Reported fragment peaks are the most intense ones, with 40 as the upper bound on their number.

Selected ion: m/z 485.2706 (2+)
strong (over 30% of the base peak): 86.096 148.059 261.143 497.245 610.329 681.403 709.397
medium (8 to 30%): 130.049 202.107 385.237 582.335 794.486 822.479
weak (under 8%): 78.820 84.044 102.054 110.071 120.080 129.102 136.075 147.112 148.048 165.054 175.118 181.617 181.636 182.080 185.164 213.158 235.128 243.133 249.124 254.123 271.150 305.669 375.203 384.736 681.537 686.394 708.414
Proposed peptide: RNPEIVLE
Certainty: 0.98
Chemical formula: C42H72N12O14 | Calculated monoisotopic mass: 968.5291 Da | Mass error: -2.5 ppm | Explained intensity: 84% | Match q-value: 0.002 | Order not shown by the fragments: R1-N2, P3-E4
Assigned peaks:
148.06 y1
261.14 y2
271.15 b2
497.25 b4
249.12 b4^2+
610.33 b5
305.67 b5^2+
709.40 b6
822.48 b7
130.05 y1-H2O
243.13 y2-H2O
254.12 b2-NH3
582.34 a5
681.40 a6
794.49 a7
185.16 int IV-CO
213.16 int IV
84.04 immonium E-H2O
86.10 immonium L/I
102.05 immonium E

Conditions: The sample was taken from Arabidopsis thaliana. Sample conditions: genotype: DCS2 overexpression (YFP tag); treatment: immunoprecipitation bait DCS2 (YFP tag). The proteins had been digested by trypsin. Instrument: Orbitrap Fusion; fragmentation: HCD.